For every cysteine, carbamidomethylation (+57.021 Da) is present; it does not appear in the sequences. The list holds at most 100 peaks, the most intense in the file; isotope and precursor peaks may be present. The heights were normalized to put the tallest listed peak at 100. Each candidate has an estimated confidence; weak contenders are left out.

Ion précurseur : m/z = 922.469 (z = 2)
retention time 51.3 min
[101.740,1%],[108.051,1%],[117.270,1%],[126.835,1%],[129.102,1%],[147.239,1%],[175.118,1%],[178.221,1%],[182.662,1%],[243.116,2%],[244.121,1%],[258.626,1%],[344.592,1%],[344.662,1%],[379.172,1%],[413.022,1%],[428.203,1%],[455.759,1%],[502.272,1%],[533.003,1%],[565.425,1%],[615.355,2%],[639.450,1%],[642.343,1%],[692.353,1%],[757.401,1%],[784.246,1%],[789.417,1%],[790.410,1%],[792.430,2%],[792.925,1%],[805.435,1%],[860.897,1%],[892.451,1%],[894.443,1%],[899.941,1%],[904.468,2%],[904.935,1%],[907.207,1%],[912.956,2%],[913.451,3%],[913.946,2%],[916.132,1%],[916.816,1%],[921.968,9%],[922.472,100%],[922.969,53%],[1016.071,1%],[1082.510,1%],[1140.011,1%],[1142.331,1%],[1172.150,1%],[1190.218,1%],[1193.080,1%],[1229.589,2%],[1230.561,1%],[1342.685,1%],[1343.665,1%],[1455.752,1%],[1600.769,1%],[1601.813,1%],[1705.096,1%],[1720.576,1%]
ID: MEKLLFEYLCQLEK
Reliability: strong, 90%
Molecular formula: C84H134N18O24S2
Fragment ions: [(790.410, "y6"), (1082.510, "y8"), (1229.589, "y9"), (1342.685, "y10"), (1455.752, "y11"), (792.430, "y12++"), (502.272, "b4"), (615.355, "b5"), (129.102, "y1-H2O"), (913.451, "p-H2O++"), (922.472, "p++"), (792.925, "y12++ iso1"), (913.946, "p-H2O++ iso1"), (922.969, "p++ iso1")]

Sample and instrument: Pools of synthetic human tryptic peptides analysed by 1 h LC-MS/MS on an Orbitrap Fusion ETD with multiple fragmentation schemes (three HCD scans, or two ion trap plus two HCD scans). Recorded for this sample: run type: standard. Fragmentation = HCD. Source: synthetic peptides.